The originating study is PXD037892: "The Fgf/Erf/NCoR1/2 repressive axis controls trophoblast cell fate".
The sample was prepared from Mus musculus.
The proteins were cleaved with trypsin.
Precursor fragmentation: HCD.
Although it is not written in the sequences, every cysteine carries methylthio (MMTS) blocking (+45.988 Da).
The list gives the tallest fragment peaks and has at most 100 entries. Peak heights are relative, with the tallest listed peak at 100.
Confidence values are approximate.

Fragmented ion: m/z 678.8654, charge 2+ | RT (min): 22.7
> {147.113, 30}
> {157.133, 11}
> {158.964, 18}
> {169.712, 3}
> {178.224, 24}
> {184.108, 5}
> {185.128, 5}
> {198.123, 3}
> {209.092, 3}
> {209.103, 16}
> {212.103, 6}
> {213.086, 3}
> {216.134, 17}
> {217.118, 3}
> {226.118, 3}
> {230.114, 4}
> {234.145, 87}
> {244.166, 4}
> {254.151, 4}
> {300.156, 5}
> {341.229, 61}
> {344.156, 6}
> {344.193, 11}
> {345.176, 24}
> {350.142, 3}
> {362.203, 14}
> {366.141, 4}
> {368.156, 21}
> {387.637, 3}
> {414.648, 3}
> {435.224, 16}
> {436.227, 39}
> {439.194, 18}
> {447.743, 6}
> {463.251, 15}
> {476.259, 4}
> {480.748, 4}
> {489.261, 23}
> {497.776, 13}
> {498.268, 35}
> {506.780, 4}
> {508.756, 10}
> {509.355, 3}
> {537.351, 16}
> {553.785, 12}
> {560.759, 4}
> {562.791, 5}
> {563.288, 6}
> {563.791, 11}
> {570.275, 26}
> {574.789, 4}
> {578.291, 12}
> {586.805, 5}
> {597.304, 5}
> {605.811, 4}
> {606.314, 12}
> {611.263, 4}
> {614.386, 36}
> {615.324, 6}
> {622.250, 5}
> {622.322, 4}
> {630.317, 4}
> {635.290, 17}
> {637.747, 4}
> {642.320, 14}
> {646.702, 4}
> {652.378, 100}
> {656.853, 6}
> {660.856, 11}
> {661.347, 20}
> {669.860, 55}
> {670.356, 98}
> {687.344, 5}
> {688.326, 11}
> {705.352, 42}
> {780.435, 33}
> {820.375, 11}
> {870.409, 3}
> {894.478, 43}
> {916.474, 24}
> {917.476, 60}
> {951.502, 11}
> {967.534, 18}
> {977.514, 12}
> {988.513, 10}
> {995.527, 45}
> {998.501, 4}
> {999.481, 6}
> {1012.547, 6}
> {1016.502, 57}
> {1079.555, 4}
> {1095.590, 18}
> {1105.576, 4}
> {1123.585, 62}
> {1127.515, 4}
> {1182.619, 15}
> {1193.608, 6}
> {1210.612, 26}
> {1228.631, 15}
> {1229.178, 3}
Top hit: ALRPVDQNTQSK
Probability correct: 0.99
Also possible: nothing close
Monoisotopic mass: 1355.7157 Da | Precursor error: +0.4 ppm | Backbone bonds with an ion: 9 of 11 | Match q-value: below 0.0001 | Observed mass: 1355.716 Da
Peak assignments:
147.113	y1
157.133	a2
185.128	b2
212.103	int. TQ-H2O
216.134	y2-H2O
217.118	y2-NH3
230.114	int. TQ
234.145	y2
341.229	b3
344.156	int. QNT
344.193	y3-H2O
345.176	y3-NH3
362.203	y3
447.743	b8++
463.251	y4
489.261	b9-H2O++
498.268	b9++
508.756	y9++
509.355	a5
537.351	b5
553.785	b10-NH3++
578.291	y10-NH3++
586.805	y10++
597.304	b11-NH3++
605.811	b11++
652.378	b6
669.860	prec-H2O++
670.356	prec-NH3++
687.344	y6-H2O
688.326	y6-NH3
705.352	y6
780.435	b7
820.375	y7
894.478	b8
967.534	a9
977.514	b9-H2O
995.527	b9
999.481	y9-NH3
1016.502	y9
1095.590	a10
1105.576	b10-H2O
1123.585	b10
1182.619	a11
1210.612	b11